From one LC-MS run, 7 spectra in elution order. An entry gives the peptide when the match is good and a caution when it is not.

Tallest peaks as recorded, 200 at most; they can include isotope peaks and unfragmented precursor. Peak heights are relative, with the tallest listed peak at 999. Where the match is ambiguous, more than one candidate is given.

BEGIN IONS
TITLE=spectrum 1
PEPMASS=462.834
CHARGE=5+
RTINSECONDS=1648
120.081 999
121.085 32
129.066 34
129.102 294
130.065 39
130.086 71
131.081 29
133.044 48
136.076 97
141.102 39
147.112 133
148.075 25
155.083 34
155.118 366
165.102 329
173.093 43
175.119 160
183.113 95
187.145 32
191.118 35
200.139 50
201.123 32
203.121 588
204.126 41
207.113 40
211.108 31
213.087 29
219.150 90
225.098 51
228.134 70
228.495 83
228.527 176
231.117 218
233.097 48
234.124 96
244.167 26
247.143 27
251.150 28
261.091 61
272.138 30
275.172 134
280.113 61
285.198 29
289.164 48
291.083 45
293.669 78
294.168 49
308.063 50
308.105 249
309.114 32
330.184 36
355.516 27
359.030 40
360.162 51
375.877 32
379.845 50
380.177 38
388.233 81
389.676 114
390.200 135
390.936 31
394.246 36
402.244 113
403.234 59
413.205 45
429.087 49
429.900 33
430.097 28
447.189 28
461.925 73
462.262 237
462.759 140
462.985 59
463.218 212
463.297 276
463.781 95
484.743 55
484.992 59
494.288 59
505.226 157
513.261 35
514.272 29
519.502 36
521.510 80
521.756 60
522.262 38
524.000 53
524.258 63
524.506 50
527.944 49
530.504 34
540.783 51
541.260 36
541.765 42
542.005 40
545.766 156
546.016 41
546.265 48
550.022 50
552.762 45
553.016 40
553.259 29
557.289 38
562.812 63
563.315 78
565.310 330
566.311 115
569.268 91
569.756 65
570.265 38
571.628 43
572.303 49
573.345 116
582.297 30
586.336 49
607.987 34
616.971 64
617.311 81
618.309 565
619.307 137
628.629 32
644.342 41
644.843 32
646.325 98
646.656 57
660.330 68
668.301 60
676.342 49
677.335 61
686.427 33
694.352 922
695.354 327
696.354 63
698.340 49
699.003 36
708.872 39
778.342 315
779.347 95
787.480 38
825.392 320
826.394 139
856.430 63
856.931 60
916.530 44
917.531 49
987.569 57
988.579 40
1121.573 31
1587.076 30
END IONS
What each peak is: {"175.119": "y1", "388.233": "y3", "573.345": "y4", "686.427": "y5", "787.480": "y6", "394.246": "y6^2", "916.530": "y7", "987.569": "y8", "494.288": "y8^2", "562.812": "y9^2", "644.342": "y10^2", "429.900": "y10^3", "708.872": "y11^2", "856.430": "y14^2", "616.971": "y15^3", "228.134": "b2", "211.108": "b2-NH3", "200.139": "a2", "120.081": "Imm-F", "136.076": "Imm-Y", "121.085": "Imm-F M+1", "563.315": "y9^2 M+1", "617.311": "y15^3 M+1", "644.843": "y10^2 M+1", "856.931": "y14^2 M+1", "917.531": "y7 M+1", "988.579": "y8 M+1"}
Proposed sequence: LNFSHGTHEYHAETIK(cam)NVR
Assignment confidence: 75%
Could also be: none of these [25%]

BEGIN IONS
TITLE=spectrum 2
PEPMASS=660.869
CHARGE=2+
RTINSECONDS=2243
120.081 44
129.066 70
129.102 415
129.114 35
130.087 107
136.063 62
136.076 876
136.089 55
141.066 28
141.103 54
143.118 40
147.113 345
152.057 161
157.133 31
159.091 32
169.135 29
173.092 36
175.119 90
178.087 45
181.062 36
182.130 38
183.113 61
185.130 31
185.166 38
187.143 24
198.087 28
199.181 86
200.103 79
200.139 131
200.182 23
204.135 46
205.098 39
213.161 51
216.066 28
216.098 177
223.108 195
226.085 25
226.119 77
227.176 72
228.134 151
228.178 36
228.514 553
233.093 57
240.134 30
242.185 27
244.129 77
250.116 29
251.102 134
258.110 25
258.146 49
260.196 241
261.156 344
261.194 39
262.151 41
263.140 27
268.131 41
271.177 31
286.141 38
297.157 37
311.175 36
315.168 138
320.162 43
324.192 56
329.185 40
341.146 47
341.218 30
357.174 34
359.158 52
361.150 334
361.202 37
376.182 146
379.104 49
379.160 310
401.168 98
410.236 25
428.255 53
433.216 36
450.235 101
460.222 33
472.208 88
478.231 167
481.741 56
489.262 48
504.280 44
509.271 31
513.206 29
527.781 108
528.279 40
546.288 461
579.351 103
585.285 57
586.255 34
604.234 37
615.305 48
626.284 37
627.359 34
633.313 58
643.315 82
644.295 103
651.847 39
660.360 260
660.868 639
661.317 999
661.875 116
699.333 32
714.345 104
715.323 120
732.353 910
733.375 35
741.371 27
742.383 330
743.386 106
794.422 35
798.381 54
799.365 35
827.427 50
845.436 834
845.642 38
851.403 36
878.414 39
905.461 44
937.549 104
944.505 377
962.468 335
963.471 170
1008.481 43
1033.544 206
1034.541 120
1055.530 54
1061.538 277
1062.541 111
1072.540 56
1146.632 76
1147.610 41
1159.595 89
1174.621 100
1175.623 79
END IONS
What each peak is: {"147.113": "y1", "260.196": "y2", "579.351": "y5", "742.383": "b6", "962.468": "b8", "481.741": "b8^2", "1061.538": "b9", "1174.621": "b10", "129.102": "y1-H2O", "130.087": "y1-NH3", "242.185": "y2-H2O", "1147.610": "y10-NH3", "129.114": "a1", "1033.544": "a9", "1146.632": "a10", "660.868": "precursor^2", "320.162": "YGV internal", "136.076": "Imm-Y", "743.386": "b6 M+1", "963.471": "b8 M+1", "1034.541": "a9 M+1", "1062.541": "b9 M+1", "1175.623": "b10 M+1"}
Proposed sequence: RTIAQD(cam)YGVLK
Assignment confidence: 30%
Could also be: (cam)-RTIAQDYGVLK [15%]; none of these [55%]
The site of the modification is ambiguous.

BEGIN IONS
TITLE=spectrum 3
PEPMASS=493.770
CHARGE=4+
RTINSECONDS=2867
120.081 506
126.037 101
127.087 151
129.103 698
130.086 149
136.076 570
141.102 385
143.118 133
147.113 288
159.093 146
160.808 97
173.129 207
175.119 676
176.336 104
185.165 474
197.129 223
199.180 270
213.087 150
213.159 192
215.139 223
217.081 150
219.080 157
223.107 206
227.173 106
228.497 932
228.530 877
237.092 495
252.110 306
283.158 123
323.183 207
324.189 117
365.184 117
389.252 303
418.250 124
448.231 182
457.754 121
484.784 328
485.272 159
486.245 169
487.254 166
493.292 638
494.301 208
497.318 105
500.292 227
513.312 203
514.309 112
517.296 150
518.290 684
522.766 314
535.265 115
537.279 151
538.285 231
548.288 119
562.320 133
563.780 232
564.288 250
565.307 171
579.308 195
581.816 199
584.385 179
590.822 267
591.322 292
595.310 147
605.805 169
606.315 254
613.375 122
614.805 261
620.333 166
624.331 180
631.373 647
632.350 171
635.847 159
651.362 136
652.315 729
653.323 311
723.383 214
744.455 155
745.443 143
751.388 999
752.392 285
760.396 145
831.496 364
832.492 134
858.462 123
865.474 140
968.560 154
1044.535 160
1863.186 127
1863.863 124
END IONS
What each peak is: {"175.119": "y1", "389.252": "y3", "518.290": "y4", "631.373": "y5", "744.455": "y6", "831.496": "y7", "968.560": "y8", "484.784": "y8^2", "590.822": "y10^2", "323.183": "b2", "565.307": "b4", "283.158": "b4^2", "614.805": "b10^2", "500.292": "y4-H2O", "613.375": "y5-H2O", "581.816": "y10-H2O^2", "760.396": "y13-NH3^2", "418.250": "b3-H2O", "548.288": "b4-NH3", "605.805": "b10-H2O^2", "591.322": "y10^2 M+1", "832.492": "y7 M+1"}
Proposed sequence: KH(cam)LEINPDHSIIETLR
Assignment confidence: 65%
Could also be: none of these [35%]

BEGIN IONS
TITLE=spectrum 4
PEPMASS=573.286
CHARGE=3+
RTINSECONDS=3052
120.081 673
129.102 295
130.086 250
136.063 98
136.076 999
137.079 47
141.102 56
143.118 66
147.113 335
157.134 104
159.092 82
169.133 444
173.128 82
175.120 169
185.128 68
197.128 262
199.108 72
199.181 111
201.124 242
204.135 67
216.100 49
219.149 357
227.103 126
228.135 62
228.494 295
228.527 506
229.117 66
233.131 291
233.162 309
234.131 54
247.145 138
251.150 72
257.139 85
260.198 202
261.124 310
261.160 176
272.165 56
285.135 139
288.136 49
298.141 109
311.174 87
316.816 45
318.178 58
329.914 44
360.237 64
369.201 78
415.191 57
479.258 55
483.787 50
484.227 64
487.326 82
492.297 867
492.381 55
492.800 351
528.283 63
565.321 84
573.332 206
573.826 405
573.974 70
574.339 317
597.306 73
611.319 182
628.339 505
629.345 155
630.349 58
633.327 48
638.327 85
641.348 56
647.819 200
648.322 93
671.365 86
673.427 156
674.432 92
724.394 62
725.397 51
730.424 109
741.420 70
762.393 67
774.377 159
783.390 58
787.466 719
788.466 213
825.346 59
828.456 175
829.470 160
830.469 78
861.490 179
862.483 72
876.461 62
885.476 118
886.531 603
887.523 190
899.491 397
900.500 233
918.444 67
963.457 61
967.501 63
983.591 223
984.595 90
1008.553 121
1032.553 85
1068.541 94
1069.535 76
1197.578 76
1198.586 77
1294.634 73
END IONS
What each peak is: {"147.113": "y1", "638.327": "y4", "1068.541": "y8", "1197.578": "y9", "1294.634": "y10", "647.819": "y10^2", "261.160": "b2", "129.102": "y1-H2O", "130.086": "y1-NH3", "120.081": "Imm-F", "136.076": "Imm-Y", "137.079": "Imm-Y M+1", "648.322": "y10^2 M+1", "1198.586": "y9 M+1"}
Proposed sequence: IFYPETTDIYD(cam)RK
Assignment confidence: 50%
Could also be: none of these [50%]

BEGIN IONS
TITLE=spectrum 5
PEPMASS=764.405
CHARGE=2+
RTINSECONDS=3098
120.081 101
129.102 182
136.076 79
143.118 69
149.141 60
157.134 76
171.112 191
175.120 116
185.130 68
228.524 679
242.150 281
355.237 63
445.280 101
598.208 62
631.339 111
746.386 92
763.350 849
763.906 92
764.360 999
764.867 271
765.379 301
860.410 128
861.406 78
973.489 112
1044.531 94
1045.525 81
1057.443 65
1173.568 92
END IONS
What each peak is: {"631.339": "y5", "860.410": "y7", "973.489": "y8", "1044.531": "y9", "1173.568": "y10", "171.112": "b2", "242.150": "b3", "355.237": "b4", "129.102": "y1-H2O", "143.118": "a2", "157.134": "AI-CO internal", "185.130": "AI internal", "861.406": "y7 M+1"}
Proposed sequence: VAAIEALNDGE(cam)LQK
Assignment confidence: 50%
Could also be: VAAIEALNDGELQK(cam) [5%]; none of these [45%]
The site of the modification is ambiguous.

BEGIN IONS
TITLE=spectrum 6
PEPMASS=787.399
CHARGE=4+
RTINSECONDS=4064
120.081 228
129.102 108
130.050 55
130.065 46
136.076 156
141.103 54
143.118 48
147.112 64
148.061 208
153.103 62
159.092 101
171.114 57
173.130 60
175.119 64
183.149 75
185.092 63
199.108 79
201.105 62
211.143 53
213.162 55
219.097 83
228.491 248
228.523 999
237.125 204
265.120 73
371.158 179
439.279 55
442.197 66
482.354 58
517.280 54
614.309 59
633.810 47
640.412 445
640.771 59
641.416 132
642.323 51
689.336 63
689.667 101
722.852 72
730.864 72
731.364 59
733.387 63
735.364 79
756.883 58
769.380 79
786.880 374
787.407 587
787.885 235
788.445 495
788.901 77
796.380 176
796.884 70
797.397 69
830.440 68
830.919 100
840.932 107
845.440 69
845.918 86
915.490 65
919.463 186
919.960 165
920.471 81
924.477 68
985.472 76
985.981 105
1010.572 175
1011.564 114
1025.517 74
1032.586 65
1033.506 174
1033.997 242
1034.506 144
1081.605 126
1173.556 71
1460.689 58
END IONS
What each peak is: {"147.112": "y1", "924.477": "y7", "1460.689": "y12", "730.864": "y12^2", "796.380": "y13^2", "845.918": "y14^2", "919.463": "y15^2", "1033.506": "y17^2", "689.336": "y17^3", "482.354": "b4", "640.412": "b6", "1010.572": "b10", "1081.605": "b11", "129.102": "y1-H2O", "1173.556": "y9-NH3", "120.081": "b2-NH3^2", "787.407": "precursor^4", "371.158": "PSAD internal", "442.197": "PSADA internal", "136.076": "Imm-Y", "641.416": "b6 M+1", "689.667": "y17^3 M+1", "731.364": "y12^2 M+1", "796.884": "y13^2 M+1", "919.960": "y15^2 M+1"}
Proposed sequence: RVIISAPSADAPMFVMGVNHEK(cam)YDNSLK
Assignment confidence: 20%
Could also be: RVIISAPSADAPMFVMGVNHEKYD(cam)NSLK [15%]; none of these [65%]
The site of the modification is ambiguous.

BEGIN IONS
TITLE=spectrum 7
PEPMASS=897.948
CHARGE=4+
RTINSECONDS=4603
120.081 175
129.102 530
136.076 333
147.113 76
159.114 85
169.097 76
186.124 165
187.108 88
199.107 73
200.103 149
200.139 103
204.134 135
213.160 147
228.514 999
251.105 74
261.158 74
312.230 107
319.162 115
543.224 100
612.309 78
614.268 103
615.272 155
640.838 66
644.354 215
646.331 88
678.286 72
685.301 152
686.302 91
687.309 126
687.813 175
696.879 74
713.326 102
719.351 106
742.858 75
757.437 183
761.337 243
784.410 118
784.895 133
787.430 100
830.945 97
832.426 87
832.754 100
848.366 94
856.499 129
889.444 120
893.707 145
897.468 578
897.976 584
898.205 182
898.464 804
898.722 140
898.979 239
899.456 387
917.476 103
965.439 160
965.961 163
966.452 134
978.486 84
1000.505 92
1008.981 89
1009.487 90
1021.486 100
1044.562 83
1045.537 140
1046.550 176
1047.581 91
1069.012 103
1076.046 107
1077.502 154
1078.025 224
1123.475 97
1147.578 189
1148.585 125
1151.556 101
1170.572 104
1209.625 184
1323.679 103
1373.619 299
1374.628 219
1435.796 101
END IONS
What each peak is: {"147.113": "y1", "204.134": "y2", "319.162": "y3", "761.337": "y7", "848.366": "y8", "1373.619": "y13", "687.309": "y13^2", "1008.981": "y19^2", "1077.502": "y20^2", "200.139": "b2", "1046.550": "b9", "1209.625": "b10", "1435.796": "b12", "1044.562": "b18^2", "129.102": "y1-H2O", "186.124": "y2-H2O", "187.108": "y2-NH3", "742.858": "y14-NH3^2", "1069.012": "y20-NH3^2", "893.707": "precursor-NH3^4", "136.076": "Imm-Y", "687.813": "y13^2 M+1", "1009.487": "y19^2 M+1", "1374.628": "y13 M+1"}
Proposed sequence: KAQLDYVDLYLIHSPMSLKPGEELSPTDEN(deam)GK
Assignment confidence: 90%
Could also be: none found
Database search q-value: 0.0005
Protein: Aldo-keto reductase family 1 member C3 (AKR1C3, P42330)
Taxon: Homo sapiens

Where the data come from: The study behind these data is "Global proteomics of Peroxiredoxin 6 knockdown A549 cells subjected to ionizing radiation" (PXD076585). The sample material stems from Homo sapiens. The study asks which proteome changes make Peroxiredoxin 6 (PRDX6) knockdown A549 lung cancer cells more sensitive to ionizing-radiation-induced cell death. Cells were given PRDX6 knockdown, 4 Gy ionizing radiation, or both, and profiled by global proteomics. Experimental condition: strain: A549; material: cells. The proteins had been digested by trypsin. Fragmentation: HCD; instrument: Orbitrap Exploris 480.